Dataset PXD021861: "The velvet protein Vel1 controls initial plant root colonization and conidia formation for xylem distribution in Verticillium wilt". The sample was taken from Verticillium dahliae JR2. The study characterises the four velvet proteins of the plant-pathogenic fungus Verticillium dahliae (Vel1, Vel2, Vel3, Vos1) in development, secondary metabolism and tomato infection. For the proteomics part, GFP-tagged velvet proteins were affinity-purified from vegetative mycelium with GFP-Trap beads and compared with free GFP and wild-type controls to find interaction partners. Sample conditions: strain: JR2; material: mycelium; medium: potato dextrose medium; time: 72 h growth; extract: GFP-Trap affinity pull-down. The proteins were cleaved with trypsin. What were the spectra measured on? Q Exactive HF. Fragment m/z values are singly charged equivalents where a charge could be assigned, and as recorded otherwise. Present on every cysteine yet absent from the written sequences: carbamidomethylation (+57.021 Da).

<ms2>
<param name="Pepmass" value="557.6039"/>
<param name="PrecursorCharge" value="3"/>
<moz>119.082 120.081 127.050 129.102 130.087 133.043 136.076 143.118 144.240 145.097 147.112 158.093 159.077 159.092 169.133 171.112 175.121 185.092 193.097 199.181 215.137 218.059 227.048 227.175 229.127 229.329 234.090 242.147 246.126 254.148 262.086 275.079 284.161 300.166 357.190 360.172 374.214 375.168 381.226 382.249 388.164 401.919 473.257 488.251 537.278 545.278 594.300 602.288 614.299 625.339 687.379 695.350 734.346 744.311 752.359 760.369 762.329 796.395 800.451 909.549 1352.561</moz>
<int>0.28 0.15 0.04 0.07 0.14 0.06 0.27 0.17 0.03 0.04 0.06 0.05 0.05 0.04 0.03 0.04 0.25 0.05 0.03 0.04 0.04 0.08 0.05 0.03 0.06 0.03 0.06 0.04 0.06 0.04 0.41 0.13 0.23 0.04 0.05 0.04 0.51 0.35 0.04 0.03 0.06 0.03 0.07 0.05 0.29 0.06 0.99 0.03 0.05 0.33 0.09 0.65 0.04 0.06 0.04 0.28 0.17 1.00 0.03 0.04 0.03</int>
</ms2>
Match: TCLLGCGITTGYGAAR [99%]
Mods: only the fixed ones | Calculated monoisotopic mass: 1669.7916 Da | Protein: S-(hydroxymethyl)glutathione dehydrogenase (BJF96_g2652, A0A2J8FS23) | Protein's organism: Verticillium dahliae
Identified fragments:
mz,ion
133.043,C(cam) immonium
136.076,Y immonium
143.118,LG-CO internal
158.093,y1-NH3
159.077,TG internal
171.112,LG internal
175.121,y1
199.181,LL-CO internal
215.137,IT internal
218.059,GC internal
227.175,LL internal
229.127,y2-NH3
234.090,a2
262.086,b2
275.079,GCG internal
300.166,y3-NH3
357.190,y4-NH3
374.214,y4
375.168,b3
388.164,LGCG internal
488.251,b4
537.278,y5
545.278,b5
594.300,y6
695.350,y7
744.311,b7-H2O
762.329,b7
796.395,y8